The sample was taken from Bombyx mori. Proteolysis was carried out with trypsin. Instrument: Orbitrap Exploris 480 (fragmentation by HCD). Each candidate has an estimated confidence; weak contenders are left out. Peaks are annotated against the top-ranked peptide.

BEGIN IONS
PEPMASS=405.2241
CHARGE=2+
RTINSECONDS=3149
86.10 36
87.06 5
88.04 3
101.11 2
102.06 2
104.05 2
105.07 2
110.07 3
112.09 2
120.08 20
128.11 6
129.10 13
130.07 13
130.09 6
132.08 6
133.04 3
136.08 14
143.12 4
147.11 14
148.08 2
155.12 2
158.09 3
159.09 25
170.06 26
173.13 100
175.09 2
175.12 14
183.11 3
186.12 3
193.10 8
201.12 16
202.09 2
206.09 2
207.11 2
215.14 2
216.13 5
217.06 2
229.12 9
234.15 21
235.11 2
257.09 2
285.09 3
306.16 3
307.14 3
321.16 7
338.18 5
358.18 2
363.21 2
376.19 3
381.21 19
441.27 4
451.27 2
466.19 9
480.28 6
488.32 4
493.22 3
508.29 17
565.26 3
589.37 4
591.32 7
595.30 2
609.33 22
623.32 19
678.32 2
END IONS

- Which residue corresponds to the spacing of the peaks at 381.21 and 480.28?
  They sit 99.07 apart, and that matches valine (V) (residue mass 99.07).

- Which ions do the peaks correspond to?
  147.11 -> y1, 234.15 -> y2, 381.21 -> y3, 480.28 -> y4, 609.33 -> y5, 201.12 -> b2, 129.10 -> y1-18, 130.09 -> y1-17, 216.13 -> y2-18, 363.21 -> y3-18, 591.32 -> y5-18, 183.11 -> b2-18, 173.13 -> a2, 207.11 -> FS-28 internal, 229.12 -> EV internal, 235.11 -> FS internal, 376.19 -> EVF internal, 86.10 -> imm L/I, 101.11 -> imm K, 102.06 -> imm E, 120.08 -> imm F

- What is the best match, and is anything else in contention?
  SIEVFSK [99%]

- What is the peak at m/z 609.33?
  At m/z 609.33: y5, corresponding to the last 5 residues (EVFSK), charge 1+.

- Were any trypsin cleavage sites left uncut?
  No missed sites.

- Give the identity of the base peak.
  The annotation at m/z 173.13 is a2, which stands for the first 2 residues (SI), charge 1+, minus CO.